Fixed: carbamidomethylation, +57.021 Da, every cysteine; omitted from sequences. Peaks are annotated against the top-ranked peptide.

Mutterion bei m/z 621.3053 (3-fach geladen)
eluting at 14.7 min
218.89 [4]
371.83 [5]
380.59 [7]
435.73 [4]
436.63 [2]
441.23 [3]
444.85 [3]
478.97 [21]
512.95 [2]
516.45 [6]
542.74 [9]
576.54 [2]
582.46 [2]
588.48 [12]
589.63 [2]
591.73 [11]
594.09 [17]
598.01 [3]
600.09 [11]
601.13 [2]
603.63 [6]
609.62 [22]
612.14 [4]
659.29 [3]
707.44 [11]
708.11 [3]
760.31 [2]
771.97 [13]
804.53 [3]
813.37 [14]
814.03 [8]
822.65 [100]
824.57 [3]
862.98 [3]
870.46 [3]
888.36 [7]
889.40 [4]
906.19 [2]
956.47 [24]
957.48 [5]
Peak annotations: y5 516.45, y9 956.47, y9 2+ 478.97, y10 2+ 542.74, y13 2+ 707.44, y14 2+ 771.97, y15 2+ 822.65, b2 218.89, b8 906.19, y15-H2O 2+ 813.37, y16-H2O 3+ 591.73, b7-H2O 760.31, b8-H2O 888.36, b8-H2O 13C 889.40, y9 13C 957.48
Best candidate: AM[+15.9949]TENNTQPEVDAAVKK
Chance of being right: 90%
Formula: C76H128N22O30S | Calculated monoisotopic mass: 1860.8887 Da | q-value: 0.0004 | Measured neutral mass: 1860.894 Da | Order not shown by the fragments: A1-M2, N5-T7, P9-D12, A13-K17

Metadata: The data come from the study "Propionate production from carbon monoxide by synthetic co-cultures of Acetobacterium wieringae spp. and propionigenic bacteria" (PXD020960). The study covers Acetobacterium wieringae and Anaerotignum neopropionicum DSM 3847. Sample details: strain: Acetobacterium wieringae strain JM + Anaerotignum neopropionicum DSM 3847; material: cell pellet; treatment: carbon monoxide with 20 mM acetate; medium: basal medium with 1 mM formate, 0.1 g/L yeast extract, 20 mM acetate, CO/N2/CO2 (50:30:20) headspace; time: day 15; extract: SDS lysate, in-gel trypsin digest; fraction: gel slice 1. Proteins were digested with trypsin. Acquisition details: instrument LTQ Orbitrap, fragmentation CID. MS2 resolution: low (0.5 m/z tolerance).